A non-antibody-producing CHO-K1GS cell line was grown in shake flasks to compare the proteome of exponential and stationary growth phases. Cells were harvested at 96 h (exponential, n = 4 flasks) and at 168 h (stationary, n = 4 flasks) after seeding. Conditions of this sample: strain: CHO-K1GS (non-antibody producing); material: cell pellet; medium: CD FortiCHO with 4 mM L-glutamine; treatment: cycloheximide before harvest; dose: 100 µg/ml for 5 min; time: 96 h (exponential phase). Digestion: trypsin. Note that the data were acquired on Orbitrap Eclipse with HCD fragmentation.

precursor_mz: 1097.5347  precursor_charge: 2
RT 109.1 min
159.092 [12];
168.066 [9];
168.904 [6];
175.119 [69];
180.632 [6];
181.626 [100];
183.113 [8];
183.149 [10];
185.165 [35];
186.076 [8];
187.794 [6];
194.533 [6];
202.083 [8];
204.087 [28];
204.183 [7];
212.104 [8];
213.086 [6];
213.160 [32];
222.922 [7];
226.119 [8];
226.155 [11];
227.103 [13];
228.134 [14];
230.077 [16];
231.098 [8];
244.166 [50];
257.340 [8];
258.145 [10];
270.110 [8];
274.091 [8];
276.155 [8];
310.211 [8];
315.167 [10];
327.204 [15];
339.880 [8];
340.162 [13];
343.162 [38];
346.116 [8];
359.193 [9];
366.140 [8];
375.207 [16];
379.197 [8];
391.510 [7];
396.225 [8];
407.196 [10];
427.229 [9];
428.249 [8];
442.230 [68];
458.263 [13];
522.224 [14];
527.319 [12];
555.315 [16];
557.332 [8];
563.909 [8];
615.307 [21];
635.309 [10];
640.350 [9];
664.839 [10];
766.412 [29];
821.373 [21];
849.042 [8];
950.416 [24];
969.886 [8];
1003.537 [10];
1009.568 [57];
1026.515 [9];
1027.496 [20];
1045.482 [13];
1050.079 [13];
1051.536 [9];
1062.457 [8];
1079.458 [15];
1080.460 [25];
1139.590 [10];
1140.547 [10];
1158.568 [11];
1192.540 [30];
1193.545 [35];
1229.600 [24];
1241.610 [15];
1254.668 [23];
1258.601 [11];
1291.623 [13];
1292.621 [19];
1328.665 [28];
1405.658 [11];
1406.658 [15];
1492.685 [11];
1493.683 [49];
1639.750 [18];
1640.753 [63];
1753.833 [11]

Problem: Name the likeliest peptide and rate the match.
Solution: {"VINDIFSNVLEEGELDMEK": "near certain"}

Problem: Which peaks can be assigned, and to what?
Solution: a2 = 185.165 | b2 = 213.160 | y2-H2O = 258.145 | y2 = 276.155 | b3 = 327.204 | int(IND) = 343.162 | y3 = 407.196 | b4 = 442.230 | y4 = 522.224 | a5 = 527.319 | b5 = 555.315 | y5 = 635.309 | y7 = 821.373 | y8 = 950.416 | y9 = 1079.458 | y10 = 1192.540 | y10 isotope = 1193.545 | y12 = 1405.658 | y12 isotope = 1406.658 | y13 = 1492.685 | y14 = 1639.750

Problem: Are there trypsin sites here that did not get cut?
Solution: No.